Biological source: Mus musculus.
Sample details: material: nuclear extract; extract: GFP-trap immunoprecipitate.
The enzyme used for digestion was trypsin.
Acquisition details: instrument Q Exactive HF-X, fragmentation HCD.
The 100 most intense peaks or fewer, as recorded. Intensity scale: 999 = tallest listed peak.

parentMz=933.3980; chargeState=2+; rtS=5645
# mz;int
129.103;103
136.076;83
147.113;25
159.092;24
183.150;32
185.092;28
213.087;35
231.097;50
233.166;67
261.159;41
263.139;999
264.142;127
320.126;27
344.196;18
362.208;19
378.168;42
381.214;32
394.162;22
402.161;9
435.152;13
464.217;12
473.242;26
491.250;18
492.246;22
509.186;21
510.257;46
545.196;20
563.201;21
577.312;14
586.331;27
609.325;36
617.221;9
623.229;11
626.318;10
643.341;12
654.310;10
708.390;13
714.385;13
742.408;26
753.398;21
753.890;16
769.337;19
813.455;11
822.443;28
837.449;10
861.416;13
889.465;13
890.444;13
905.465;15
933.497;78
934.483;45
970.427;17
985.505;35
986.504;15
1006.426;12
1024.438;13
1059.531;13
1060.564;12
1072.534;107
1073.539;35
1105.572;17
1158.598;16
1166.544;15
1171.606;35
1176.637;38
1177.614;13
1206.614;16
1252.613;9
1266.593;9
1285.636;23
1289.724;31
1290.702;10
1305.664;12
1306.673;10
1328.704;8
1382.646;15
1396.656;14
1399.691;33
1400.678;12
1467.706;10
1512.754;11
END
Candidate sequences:
1) FITEYDNSAQDFGDPF, probability 99%
PTMs: none
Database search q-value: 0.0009
Source protein: Periphilin 1 (Pphln1, G3X959)
Protein's organism: Mus musculus
Order not fixed by the main ion series: F1-I2, N7-S8, A9-G13, P15-F16
Identified fragments: 136.076 immonium Y, 185.092 int(DP-CO), 213.087 int(DP), 231.097 int(TE), 233.166 a2, 261.159 b2, 263.139 y2, 264.142 y2+i, 320.126 int(DFG), 344.196 b3-H2O, 362.208 b3, 378.168 y3, 394.162 int(TEY), 402.161 int(SAQD), 435.152 int(DFGD), 473.242 b4-H2O, 491.250 b4, 509.186 int(TEYD), 626.318 a5, 654.310 b5, 769.337 b6, 970.427 b8, 1024.438 b9-NH3